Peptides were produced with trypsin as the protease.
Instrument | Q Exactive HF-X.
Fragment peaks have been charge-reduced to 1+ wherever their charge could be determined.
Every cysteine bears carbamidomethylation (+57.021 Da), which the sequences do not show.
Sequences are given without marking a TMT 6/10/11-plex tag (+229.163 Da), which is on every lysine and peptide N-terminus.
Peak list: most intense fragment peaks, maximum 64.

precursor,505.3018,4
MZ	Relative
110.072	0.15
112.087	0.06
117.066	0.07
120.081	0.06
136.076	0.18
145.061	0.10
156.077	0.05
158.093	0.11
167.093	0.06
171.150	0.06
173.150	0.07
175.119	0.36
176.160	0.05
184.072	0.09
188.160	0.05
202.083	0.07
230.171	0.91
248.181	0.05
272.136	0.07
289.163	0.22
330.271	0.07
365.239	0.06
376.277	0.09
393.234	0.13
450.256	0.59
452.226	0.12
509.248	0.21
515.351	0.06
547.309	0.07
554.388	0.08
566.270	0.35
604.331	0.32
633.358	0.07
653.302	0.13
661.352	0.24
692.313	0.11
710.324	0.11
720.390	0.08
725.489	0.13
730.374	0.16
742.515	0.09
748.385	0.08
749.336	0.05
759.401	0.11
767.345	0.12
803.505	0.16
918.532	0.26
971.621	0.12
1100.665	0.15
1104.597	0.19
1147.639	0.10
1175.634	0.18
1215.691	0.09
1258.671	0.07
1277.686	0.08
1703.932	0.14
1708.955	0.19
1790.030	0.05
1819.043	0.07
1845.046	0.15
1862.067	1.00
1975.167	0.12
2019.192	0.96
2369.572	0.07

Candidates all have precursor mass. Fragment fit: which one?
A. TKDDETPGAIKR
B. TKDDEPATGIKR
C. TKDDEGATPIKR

C, that is, TKDDEGATPIKR.

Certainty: 99%
Peak labels: immonium R-NH3 112.087; y1-NH3 158.093; y1 175.119; tag ion 230.171; y2-NH3 515.351; y4-NH3 725.489; y4 742.515; b3 803.505; b4 918.532; y7 971.621; y8 1100.665; b6 1104.597; a7 1147.639; b7 1175.634; y9 1215.691; b8-H2O 1258.671